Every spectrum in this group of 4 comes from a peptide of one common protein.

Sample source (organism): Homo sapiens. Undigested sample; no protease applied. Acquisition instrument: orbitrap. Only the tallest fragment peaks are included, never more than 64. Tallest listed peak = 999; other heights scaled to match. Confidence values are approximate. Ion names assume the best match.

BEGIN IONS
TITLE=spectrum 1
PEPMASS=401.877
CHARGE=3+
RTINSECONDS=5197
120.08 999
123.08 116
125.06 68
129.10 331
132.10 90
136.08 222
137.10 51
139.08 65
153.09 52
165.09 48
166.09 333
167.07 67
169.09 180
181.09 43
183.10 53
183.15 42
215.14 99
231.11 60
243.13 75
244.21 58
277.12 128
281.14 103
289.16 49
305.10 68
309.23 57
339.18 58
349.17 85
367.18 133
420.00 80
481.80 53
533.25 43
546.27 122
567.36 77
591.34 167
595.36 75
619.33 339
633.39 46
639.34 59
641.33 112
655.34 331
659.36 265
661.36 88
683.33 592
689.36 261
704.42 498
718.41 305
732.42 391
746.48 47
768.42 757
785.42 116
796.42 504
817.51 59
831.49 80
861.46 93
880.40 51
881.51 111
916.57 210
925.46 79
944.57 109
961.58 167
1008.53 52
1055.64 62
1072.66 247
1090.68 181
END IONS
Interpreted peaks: y_1 166.09, b_2 243.13, b_5 659.36, b_6 796.42, y_2-H2O 277.12, b_5-CH4SO 595.36, b_5-H2O 641.33, b_6-CH4SO 732.42, a_2 215.14, a_6 768.42, int. ERLM[Oxidation] 546.27, imm F 120.08
Proposed sequence: LERLM[Oxidation]HLEF, probability 95%

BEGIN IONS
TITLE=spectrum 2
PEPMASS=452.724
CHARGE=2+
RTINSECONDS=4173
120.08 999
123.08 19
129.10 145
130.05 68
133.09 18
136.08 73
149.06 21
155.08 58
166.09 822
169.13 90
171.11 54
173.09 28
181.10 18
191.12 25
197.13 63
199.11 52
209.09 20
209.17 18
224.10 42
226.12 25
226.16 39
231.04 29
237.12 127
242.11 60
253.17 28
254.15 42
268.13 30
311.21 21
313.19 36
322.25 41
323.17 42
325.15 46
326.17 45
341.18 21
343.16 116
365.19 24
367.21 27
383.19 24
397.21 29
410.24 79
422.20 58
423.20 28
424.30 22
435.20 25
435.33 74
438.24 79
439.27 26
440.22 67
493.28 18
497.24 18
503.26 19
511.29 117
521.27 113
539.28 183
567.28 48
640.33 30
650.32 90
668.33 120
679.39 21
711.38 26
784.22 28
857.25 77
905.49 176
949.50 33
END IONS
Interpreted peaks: y_1 166.09, y_2 237.12, b_2 199.11, b_4 343.16, b_5 440.22, b_6 539.28, b_7 668.33, b_2-H2O 181.10, b_3-H2O 268.13, b_4-H2O 325.15, b_5-H2O 422.20, b_6-H2O 521.27, b_7-H2O 650.32, a_2 171.11, a_6 511.29, a_7 640.33, int. GP 155.08, int. PV-CO 169.13, int. PV 197.13, int. PSG-H2O 224.10, int. PSG 242.11, int. GPV 254.15, int. PVE 326.17, int. SGPV 341.18, int. GPVE 383.19, int. PVEA 397.21, int. PSGPV 438.24, int. PSGPVE 567.28, imm F 120.08
Proposed sequence: TPSGPVEAF, probability 99%

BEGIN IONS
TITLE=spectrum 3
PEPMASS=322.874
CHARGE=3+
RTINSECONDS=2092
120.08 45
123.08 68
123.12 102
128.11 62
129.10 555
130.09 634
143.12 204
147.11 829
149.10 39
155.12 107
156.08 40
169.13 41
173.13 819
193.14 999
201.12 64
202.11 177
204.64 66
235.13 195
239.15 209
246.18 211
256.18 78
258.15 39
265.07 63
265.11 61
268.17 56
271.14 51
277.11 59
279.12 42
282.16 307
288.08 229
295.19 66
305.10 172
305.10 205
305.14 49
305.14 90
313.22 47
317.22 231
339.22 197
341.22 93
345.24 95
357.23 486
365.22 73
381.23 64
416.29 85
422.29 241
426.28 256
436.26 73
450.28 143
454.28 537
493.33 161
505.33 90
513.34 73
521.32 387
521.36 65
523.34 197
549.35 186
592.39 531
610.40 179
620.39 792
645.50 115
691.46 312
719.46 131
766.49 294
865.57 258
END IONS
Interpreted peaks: y_1 147.11, y_2 246.18, y_3 317.22, y_4 416.29, y_5 513.34, y_6 610.40, y_7 766.49, y_8 865.57, b_2 201.12, b_3 357.23, b_4 454.28, y_1-H2O 129.10, y_1-NH3 130.09, b_3-H2O 339.22, b_4-H2O 436.26, a_2 173.13, a_4 426.28, int. PVA 268.17, int. PPVA 365.22, int. VRPP 450.28
Proposed sequence: TVRPPVAVK, probability 99%

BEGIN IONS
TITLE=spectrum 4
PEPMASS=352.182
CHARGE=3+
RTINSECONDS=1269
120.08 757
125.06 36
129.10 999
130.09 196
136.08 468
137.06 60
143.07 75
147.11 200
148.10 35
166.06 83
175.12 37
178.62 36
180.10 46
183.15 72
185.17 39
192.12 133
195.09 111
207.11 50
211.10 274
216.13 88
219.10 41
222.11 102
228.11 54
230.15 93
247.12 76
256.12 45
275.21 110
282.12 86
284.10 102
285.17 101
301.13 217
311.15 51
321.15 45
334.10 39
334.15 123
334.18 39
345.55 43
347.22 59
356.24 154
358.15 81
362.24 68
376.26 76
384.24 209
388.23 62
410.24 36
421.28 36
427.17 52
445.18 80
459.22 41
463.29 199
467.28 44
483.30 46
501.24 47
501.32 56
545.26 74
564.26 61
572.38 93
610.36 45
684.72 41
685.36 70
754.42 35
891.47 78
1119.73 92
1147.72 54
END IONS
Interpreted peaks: y_1 147.11, y_2 275.21, y_3 376.26, y_4 463.29, y_5 610.36, y_7 754.42, y_8 891.47, b_2 301.13, b_3 358.15, b_4 445.18, y_1-H2O 129.10, y_1-NH3 130.09, b_4-H2O 427.17, int. HGS 282.12, imm F 120.08, imm Y 136.08
Proposed sequence: YHGSFSTKK, probability 99%

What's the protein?
Collagen alpha-3(VI) chain (COL6A3, P12111).